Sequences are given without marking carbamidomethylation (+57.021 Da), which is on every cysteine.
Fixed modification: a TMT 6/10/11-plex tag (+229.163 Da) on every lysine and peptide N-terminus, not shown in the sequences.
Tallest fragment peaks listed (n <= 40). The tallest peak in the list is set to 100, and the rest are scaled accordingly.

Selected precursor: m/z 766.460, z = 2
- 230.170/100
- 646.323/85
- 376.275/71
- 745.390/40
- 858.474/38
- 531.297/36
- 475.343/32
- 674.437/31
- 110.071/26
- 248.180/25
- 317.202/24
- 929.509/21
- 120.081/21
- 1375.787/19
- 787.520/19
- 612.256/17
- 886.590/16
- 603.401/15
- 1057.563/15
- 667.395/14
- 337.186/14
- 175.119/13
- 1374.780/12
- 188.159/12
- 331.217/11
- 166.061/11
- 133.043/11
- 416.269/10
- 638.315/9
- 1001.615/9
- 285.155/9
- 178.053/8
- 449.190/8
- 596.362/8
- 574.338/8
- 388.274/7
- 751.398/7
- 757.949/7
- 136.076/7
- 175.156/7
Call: SVDDVIAQVK (secure)
PTMs: only the fixed ones | Chemical formula: C62[13C]8H120N14[15N]2O21 | Cleavages seen: 9 of 9 | Residues whose order the peaks leave open: none
Peak identities: {"whole tag": 230.170, "b(4)": 646.323, "y(1)": 376.275, "b(5)": 745.390, "b(6)": 858.474, "b(3)": 531.297, "y(2)": 475.343, "y(4)": 674.437, "b(1)": 317.202, "b(7)": 929.509, "y(5)": 787.520, "y(6)": 886.590, "y(3)": 603.401, "b(8)": 1057.563, "b(2)": 416.269, "y(7)": 1001.615, "a(2)": 388.274, "prec-17^2+": 757.949}

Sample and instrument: Enzyme used for proteolysis: trypsin.